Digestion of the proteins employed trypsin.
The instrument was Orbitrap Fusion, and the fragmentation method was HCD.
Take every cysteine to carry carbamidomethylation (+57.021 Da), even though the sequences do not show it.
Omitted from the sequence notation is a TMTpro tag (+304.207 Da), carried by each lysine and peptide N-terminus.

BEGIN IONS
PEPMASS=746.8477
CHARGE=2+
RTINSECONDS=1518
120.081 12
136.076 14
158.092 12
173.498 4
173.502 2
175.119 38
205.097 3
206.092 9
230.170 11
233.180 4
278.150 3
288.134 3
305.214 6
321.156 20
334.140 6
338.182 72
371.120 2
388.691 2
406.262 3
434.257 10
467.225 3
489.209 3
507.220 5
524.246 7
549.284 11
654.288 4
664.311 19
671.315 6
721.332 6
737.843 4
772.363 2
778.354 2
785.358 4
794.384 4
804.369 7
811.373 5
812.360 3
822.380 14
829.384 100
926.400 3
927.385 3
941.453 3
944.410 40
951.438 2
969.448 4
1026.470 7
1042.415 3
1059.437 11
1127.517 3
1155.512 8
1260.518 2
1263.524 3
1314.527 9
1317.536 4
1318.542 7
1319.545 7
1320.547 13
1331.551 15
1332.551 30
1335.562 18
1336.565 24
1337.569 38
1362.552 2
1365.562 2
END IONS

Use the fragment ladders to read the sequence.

Taking the precursor at m/z 746.8477 with its charge of 2+, we get a neutral mass of 1491.681 Da.

y series, C-terminal end first, starting from the mass of water plus a proton (19.018):
y1 175.119: +156.101 = R
y2 338.182: +163.063 = Y
y3 467.225: +129.043 = E
y4 524.246: +57.021 = G
y5 671.315: +147.069 = F
y6 772.363: +101.048 = T
y7 829.384: +57.021 = G
y8 944.410: +115.026 = D
y9 1059.437: +115.027 = D
From the end of the y ladder to the whole peptide (MH+): 433.25 = E with the terminal +304.21

b ions in order from the N-terminus, measured from a proton (1.007):
b1 434.257: +433.250 = E with the terminal +304.21
b2 549.284: +115.027 = D
b3 664.311: +115.027 = D
b4 721.332: +57.021 = G
b5 822.380: +101.048 = T
b6 969.448: +147.068 = F
b7 1026.470: +57.022 = G
b8 1155.512: +129.042 = E
From the final b ion to the whole peptide (MH+ minus water): 319.17 = a gap that fits R + Y (order open)

Sequence matched: EDDGTFGEYR (theoretical mass 1491.680 Da).

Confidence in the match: confident
Annotation:
120.081 immonium F
136.076 immonium Y
158.092 y1-NH3
175.119 y1
205.097 internal FG
305.214 tag ion
321.156 y2-NH3
334.140 internal FGE
338.182 y2
406.262 a1
434.257 b1
467.225 y3
507.220 y4-NH3
524.246 y4
549.284 b2
654.288 y5-NH3
664.311 b3
671.315 y5
721.332 b4
737.843 parent-H2O++
772.363 y6
794.384 a5
804.369 b5-H2O
811.373 y7-H2O
812.360 y7-NH3
822.380 b5
829.384 y7
926.400 y8-H2O
927.385 y8-NH3
941.453 a6
944.410 y8
951.438 b6-H2O
969.448 b6
1026.470 b7
1042.415 y9-NH3
1059.437 y9
1127.517 a8
1155.512 b8